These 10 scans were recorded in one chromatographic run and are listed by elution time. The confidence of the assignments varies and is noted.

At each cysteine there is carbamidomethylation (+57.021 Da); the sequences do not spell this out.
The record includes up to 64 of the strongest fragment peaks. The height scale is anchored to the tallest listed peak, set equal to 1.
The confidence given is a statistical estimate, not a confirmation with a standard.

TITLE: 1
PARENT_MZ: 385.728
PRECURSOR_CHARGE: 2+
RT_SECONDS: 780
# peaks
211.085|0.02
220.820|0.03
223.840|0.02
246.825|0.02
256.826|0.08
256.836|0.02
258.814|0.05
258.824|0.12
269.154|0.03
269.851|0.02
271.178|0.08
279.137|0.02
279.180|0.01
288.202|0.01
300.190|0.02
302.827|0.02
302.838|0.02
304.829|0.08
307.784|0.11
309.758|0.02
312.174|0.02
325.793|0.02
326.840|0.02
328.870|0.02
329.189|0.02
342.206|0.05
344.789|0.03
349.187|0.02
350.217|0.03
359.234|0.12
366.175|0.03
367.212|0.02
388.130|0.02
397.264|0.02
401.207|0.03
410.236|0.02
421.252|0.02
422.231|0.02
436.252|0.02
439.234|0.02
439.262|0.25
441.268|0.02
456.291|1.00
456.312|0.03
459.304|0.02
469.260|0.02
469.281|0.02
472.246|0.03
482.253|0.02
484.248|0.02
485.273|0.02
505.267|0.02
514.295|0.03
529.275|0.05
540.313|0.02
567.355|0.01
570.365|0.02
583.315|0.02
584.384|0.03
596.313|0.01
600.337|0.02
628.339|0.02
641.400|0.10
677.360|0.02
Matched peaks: {"y2-17": 271.178, "y2": 288.202, "y3-17": 342.206, "y3": 359.234, "y4-17": 439.262, "y4": 456.291, "y5-17": 567.355, "y5": 584.384, "y6": 641.400}
Proposed peptides: {"EGKPALR": "99%"}
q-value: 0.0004
Observed mass: 769.441 Da

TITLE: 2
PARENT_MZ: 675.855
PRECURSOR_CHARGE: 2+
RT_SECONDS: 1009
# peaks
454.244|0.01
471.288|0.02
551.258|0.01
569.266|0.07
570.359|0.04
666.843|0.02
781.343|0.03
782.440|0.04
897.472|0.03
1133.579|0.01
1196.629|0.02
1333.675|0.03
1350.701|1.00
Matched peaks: {"b5": 454.244, "y5": 471.288, "b6-18": 551.258, "b6": 569.266, "y6": 570.359, "prec-18(2+)": 666.843, "b8": 781.343, "y8": 782.440, "y9": 897.472, "b12": 1133.579, "y12": 1196.629, "prec": 1350.701}
Proposed peptides: {"GPNGKDPDVGPVAK": "90%"}
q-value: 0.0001
Observed mass: 1349.695 Da

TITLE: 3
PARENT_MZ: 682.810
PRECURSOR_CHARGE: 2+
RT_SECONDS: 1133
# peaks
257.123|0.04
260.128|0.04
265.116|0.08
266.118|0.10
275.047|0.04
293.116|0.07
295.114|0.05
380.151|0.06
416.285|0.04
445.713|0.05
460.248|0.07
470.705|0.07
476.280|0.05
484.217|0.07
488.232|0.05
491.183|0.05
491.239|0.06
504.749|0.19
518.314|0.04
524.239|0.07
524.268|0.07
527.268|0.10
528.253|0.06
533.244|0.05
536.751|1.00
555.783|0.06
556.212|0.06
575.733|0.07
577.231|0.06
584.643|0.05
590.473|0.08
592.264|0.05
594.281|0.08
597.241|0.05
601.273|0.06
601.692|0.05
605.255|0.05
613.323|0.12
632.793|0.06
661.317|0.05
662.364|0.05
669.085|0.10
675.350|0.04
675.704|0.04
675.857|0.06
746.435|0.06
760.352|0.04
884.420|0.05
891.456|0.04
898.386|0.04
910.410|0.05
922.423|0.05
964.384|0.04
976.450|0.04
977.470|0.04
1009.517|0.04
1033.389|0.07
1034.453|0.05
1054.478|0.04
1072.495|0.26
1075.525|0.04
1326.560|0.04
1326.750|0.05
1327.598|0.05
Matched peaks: {"a2": 265.116, "b2": 293.116, "y9(2+)": 488.232, "y10(2+)": 536.751, "y11-18(2+)": 592.264, "internal-PSGAM[Oxidation]H": 597.241, "y11(2+)": 601.273, "b6": 605.255, "y5": 613.323, "y6": 760.352, "y10-18": 1054.478, "y10": 1072.495}
Proposed peptides: {"YEPSGAM[Oxidation]HGIMR": "85%"}
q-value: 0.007
Observed mass: 1363.605 Da

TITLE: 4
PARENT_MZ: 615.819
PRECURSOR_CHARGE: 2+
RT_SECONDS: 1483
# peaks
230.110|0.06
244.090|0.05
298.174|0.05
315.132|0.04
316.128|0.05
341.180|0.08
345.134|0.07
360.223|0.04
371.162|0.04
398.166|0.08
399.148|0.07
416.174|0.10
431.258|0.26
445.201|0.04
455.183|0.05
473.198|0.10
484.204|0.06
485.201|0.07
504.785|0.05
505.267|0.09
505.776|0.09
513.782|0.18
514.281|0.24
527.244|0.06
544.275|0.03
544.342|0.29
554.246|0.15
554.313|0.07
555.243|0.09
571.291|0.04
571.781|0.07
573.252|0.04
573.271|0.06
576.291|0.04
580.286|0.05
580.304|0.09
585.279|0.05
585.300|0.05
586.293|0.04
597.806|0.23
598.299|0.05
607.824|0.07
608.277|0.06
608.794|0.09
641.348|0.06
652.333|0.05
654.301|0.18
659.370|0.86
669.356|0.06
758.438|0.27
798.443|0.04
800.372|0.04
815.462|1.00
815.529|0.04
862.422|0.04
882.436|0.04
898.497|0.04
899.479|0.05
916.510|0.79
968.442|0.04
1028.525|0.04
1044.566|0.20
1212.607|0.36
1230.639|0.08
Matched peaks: {"internal-DQ": 244.090, "b3": 315.132, "y3": 360.223, "b4-18": 398.166, "b4-17": 399.148, "b4": 416.174, "y4": 431.258, "a5": 445.201, "b5-18": 455.183, "b5": 473.198, "y10-18(2+)": 513.782, "y10-17(2+)": 514.281, "y5": 544.342, "b6-17": 555.243, "y11-18(2+)": 571.291, "y11-17(2+)": 571.781, "y11(2+)": 580.304, "y6": 659.370, "y7": 758.438, "y8-17": 798.443, "b8": 800.372, "y8": 815.462, "y9-18": 898.497, "y9-17": 899.479, "y9": 916.510, "b10-17": 968.442, "y10": 1044.566}
Proposed peptides: {"ADQTGVDLANVK": "99%"}
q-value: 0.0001
Observed mass: 1229.623 Da

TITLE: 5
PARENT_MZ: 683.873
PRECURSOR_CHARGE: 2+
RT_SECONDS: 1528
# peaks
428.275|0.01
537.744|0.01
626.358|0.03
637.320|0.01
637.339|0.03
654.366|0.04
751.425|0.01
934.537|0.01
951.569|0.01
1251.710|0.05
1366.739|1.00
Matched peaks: {"y3": 428.275, "y12(2+)": 626.358, "y5-17": 637.339, "y5": 654.366, "y8-17": 934.537, "y8": 951.569, "y12": 1251.710, "prec": 1366.739}
Proposed peptides: {"DAAGTALLPERPR": "90%"}
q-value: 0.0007
Observed mass: 1365.731 Da

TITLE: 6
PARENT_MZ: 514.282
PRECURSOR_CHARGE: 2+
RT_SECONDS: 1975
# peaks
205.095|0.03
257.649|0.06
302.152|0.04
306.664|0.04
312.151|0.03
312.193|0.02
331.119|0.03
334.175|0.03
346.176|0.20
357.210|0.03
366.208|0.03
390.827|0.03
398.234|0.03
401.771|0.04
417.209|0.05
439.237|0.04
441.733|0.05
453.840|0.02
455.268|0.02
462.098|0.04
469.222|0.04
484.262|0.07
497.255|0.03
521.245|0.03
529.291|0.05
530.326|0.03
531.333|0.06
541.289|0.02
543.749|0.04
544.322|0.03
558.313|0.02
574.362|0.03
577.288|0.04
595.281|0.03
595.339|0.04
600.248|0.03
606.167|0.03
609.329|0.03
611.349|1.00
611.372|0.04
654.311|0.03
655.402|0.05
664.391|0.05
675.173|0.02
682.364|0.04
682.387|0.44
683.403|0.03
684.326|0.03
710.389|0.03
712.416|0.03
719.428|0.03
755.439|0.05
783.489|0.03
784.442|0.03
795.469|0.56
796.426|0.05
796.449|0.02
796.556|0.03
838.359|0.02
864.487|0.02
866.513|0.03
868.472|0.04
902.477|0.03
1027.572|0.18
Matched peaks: {"a2": 205.095, "y4(2+)": 257.649, "b3": 346.176, "y7(2+)": 398.234, "b4": 417.209, "y5": 611.349, "y6": 682.387, "y7": 795.469}
Proposed peptides: {"TMLAPPELR": "90%"}
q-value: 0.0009
Observed mass: 1026.549 Da

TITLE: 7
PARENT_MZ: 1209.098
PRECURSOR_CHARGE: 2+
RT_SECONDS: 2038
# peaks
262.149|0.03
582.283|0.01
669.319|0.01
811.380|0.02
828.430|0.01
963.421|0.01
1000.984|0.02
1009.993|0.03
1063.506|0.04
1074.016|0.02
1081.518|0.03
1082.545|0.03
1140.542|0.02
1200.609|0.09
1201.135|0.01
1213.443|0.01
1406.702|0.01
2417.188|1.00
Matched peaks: {"y2": 262.149, "b7": 669.319, "y20-17(2+)": 1000.984, "b11-18": 1063.506, "b11": 1081.518, "y11": 1140.542, "prec": 2417.188}
Proposed peptides: {"ATVQGPDGQQVPVQMGSYGVGVSR": "60%"}
Observed mass: 2416.181 Da

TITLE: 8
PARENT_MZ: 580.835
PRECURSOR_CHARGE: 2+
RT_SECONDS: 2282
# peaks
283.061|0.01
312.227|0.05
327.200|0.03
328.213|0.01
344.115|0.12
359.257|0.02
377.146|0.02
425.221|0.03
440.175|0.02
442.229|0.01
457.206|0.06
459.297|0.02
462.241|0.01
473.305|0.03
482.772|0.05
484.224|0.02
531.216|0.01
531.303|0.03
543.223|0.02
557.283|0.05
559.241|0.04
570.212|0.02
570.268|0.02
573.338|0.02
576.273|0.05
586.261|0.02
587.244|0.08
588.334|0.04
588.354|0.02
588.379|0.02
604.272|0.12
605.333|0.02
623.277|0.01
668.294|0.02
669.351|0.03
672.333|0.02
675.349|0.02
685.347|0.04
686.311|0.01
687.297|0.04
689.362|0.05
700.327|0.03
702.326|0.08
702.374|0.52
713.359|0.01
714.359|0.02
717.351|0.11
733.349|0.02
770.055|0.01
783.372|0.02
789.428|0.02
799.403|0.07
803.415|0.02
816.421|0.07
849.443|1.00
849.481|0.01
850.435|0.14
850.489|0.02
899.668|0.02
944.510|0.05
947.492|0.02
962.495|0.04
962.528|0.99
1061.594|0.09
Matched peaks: {"b3": 312.227, "internal-NLV": 327.200, "internal-FND": 377.146, "y7(2+)": 425.221, "internal-DNLV": 442.229, "b4": 459.297, "y4": 473.305, "y9(2+)": 531.303, "b5": 573.338, "y5": 588.334, "y6-17": 685.347, "y6": 702.374, "y7": 849.443, "y8-18": 944.510, "y8": 962.528, "y9": 1061.594}
Proposed peptides: {"VVIFNDNLVK": "99%"}
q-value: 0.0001
Observed mass: 1159.655 Da

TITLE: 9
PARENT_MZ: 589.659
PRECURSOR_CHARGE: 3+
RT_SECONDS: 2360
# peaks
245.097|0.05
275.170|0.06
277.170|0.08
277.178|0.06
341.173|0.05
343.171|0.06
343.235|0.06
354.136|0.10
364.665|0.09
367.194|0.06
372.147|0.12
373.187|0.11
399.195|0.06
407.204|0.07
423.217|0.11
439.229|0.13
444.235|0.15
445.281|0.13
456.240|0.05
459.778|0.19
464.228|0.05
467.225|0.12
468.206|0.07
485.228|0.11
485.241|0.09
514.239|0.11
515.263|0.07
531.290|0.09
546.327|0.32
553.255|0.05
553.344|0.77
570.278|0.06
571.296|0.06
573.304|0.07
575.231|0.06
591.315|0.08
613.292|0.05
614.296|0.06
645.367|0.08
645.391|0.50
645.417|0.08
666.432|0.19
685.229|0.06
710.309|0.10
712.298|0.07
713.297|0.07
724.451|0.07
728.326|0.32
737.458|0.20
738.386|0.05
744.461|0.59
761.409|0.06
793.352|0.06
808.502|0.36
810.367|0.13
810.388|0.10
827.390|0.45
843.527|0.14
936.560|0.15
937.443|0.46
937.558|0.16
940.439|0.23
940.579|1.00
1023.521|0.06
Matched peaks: {"y3": 275.170, "b3-18": 354.136, "b3": 372.147, "y5": 445.281, "b4-18": 467.225, "b4-17": 468.206, "b4": 485.241, "y6": 546.327, "b5": 613.292, "y7": 645.391, "b6-18": 710.309, "b6": 728.326, "y8": 744.461, "b7-17": 810.367, "b7": 827.390, "y9": 843.527, "y10": 940.579, "b9": 1023.521}
Proposed peptides: {"EQNLQDVPVVVTAVGAK": "99%"}
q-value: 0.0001
Observed mass: 1765.955 Da

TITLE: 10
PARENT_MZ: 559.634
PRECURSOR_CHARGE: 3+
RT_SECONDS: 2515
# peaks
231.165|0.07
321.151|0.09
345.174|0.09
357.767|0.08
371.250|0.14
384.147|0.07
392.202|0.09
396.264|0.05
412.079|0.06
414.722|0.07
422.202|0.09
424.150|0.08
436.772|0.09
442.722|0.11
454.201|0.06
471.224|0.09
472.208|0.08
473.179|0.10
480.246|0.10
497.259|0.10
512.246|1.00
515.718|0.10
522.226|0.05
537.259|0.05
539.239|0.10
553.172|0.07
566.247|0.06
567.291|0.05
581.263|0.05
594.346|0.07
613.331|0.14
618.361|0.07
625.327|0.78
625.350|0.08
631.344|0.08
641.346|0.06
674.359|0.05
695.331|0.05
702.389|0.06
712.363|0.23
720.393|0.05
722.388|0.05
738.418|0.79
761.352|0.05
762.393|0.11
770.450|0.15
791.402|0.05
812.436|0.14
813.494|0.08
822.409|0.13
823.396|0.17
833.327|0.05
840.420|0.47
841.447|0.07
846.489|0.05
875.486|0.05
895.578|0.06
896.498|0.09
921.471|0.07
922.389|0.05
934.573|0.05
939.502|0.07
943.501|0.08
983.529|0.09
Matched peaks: {"y2-17": 321.151, "y4": 512.246, "y5": 625.327, "b8-17": 695.331, "y14-18(2+)": 702.389, "b8": 712.363, "y6-18": 720.393, "y6": 738.418, "b10-18": 822.409, "b10-17": 823.396, "b10": 840.420, "b11-18": 921.471, "b11": 939.502}
Proposed peptides: {"APSLAQSGAGVLLSSYR": "90%"}
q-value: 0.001
Observed mass: 1675.880 Da

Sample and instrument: The sample was prepared from Caulobacter vibrioides NA1000. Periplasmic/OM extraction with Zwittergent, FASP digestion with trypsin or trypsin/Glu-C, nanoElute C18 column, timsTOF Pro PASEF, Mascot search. Experimental condition: strain: NA1000; medium: PYE. Proteins were cut into peptides with trypsin. For these measurements the instrument was timsTOF Pro.